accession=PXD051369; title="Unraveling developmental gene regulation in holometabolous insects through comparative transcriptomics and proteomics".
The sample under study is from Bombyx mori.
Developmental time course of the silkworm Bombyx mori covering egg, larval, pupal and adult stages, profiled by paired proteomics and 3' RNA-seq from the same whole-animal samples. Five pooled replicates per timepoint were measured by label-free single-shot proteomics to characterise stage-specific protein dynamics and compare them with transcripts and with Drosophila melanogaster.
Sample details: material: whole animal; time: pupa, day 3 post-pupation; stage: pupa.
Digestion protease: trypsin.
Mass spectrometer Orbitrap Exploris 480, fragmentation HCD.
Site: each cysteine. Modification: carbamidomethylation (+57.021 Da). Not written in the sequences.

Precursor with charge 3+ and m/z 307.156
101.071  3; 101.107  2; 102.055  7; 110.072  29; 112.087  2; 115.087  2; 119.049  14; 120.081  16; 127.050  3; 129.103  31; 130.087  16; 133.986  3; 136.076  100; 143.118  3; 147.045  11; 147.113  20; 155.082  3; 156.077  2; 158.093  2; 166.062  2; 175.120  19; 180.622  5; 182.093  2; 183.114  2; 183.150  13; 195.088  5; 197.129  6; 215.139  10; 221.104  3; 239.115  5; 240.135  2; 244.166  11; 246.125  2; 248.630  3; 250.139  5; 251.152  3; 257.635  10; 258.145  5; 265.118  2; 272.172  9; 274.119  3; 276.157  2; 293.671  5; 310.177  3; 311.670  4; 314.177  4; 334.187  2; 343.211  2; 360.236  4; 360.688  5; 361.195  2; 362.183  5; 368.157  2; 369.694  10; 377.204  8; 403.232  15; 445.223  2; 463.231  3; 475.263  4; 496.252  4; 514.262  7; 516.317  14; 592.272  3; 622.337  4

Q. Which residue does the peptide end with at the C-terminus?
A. The residue is lysine (K).

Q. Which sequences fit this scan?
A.
1) YELHTEK, probability 99%

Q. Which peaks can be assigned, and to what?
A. {"y1": 147.113, "y2": 276.157, "y3": 377.204, "y4": 514.262, "y4 2+": 257.635, "y5 2+": 314.177, "y1-H2O": 129.103, "y1-NH3": 130.087, "y2-H2O": 258.145, "y4-H2O": 496.252, "y4-H2O 2+": 248.630, "y6-H2O 2+": 369.694, "a2": 265.118, "internal HT-H2O": 221.104, "internal HT": 239.115, "internal LH": 251.152, "internal HTE": 368.157, "immonium K": 101.107, "immonium E": 102.055, "immonium H": 110.072, "immonium Y": 136.076}

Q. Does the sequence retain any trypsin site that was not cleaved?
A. Missed sites: 0.

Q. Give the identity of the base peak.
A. m/z 136.076, ion immonium Y, the immonium ion of tyrosine.

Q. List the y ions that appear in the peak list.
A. y1, y2, y3, y4 and y5.